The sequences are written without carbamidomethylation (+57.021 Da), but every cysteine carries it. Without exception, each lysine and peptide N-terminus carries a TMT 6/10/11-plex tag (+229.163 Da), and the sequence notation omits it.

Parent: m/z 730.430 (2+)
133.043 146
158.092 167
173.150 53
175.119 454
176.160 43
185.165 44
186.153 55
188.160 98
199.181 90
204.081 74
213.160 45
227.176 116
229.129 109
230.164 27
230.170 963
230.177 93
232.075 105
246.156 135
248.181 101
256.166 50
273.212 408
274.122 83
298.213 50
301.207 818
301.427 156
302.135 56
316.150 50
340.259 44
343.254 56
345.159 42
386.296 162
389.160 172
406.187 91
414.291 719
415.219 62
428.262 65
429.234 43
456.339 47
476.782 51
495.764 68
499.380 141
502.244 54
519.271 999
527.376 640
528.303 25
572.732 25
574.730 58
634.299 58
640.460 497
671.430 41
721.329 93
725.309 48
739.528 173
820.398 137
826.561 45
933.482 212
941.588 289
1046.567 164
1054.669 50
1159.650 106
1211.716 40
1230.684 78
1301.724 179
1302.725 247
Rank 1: ALILVSDLCAR
Assignment confidence: high, 99%
Other contenders: none found
Modifications: only the fixed ones | Elemental formula: C61[13C]4H115N16[15N]O18S | Calculated monoisotopic mass: 1458.8431 Da | Backbone bonds with an ion: 10 of 10 | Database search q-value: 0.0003 | From protein: Synaptotagmin-3 (Syt3, O35681) | Position in protein: 13-23 | Species: Mus musculus | Measured neutral mass: 1458.845 Da | Order not shown by the fragments: none
Peak annotations: 519.271 = y4, 230.170 = cleaved tag, 301.207 = b1, 414.291 = b2, 527.376 = b3, 640.460 = b4, 175.119 = y1, 273.212 = a1, 941.588 = b7, 933.482 = y8, 739.528 = b5, 389.160 = y3-NH3, 158.092 = y1-NH3, 1046.567 = y9, 386.296 = a2, 133.043 = Imm-C(cam), 499.380 = a3, 820.398 = y7, 246.156 = y2, 227.176 = LI internal, 229.129 = y2-NH3, 1159.650 = y10, 232.075 = CA internal, 721.329 = y6, 406.187 = y3, 199.181 = LI-CO internal, 274.122 = LC internal, 204.081 = CA-CO internal, 415.219 = LVSD internal, 634.299 = y5, 302.135 = VSD internal, 502.244 = y4-NH3, 1054.669 = b8, 316.150 = SDL internal, 213.160 = LV internal, 826.561 = b6, 185.165 = LV-CO internal, 340.259 = LIL internal, 345.159 = LCA internal

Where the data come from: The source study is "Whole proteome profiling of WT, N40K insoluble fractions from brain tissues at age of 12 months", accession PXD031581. Origin (species): Mus musculus. Sample conditions: run type: fraction series; material: hippocampus; time: 12 months of age; extract: RIPA-insoluble fraction (8 M urea, 2% SDS); tmt mix: wild type and N40K transgenic; fraction: 32. Protein cleavage by trypsin. Instrument: Q Exactive HF, HCD.